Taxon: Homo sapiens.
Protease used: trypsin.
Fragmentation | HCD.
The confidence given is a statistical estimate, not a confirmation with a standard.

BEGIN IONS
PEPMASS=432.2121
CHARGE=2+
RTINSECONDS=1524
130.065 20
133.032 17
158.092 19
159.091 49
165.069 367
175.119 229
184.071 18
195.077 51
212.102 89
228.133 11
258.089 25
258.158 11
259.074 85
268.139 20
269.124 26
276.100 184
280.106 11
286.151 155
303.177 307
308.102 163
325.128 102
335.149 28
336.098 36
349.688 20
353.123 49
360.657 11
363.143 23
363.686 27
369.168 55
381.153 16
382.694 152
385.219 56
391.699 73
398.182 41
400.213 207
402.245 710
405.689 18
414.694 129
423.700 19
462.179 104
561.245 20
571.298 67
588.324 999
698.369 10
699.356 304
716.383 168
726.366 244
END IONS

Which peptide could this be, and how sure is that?
M[Oxidation]QWVQR [99%]

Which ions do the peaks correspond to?
y4 = 588.32, y3 = 402.25, y2 = 303.18, y5-NH3 = 699.36, y1 = 175.12, parent-CH4SO++ = 400.21, b2 = 276.10, y5 = 716.38, y2-NH3 = 286.15, b3 = 462.18, b2-CH4SO = 212.10, b2-NH3 = 259.07, y4-NH3 = 571.30, y3-NH3 = 385.22, W immonium = 159.09, b3-CH4SO = 398.18, b2-H2O = 258.09, b4 = 561.25, y1-NH3 = 158.09, parent-NH3++ = 423.70, internal VQ = 228.13

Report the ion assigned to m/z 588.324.
m/z 588.324 is labelled y4, which refers to the last 4 residues (WVQR), charge 1+.

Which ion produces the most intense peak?
The peak at m/z 588.324 belongs to y4, i.e. the last 4 residues (WVQR), charge 1+.